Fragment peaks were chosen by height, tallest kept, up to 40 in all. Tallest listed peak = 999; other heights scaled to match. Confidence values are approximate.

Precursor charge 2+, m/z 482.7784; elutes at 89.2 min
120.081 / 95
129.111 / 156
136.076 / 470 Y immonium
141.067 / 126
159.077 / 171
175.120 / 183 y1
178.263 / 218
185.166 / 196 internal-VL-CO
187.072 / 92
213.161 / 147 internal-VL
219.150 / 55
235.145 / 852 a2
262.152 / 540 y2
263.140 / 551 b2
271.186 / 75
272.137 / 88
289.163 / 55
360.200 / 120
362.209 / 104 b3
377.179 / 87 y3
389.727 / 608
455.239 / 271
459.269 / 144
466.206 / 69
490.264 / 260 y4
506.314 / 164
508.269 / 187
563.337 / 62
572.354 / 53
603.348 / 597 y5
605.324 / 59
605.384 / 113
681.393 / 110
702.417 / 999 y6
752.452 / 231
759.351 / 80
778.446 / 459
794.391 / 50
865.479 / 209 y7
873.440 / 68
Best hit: VYVLIDSR
Reliability: almost certain, 99%
PTMs: none; Taxon: Rhizobium etli; Precursor neutral mass: 963.542 Da; Residues the ladder does not order: none

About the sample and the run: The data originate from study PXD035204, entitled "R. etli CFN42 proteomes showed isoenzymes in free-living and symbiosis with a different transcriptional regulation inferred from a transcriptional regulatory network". Organism(s): Rhizobium etli CFN 42. Protease: trypsin. Acquisition: HCD on LTQ.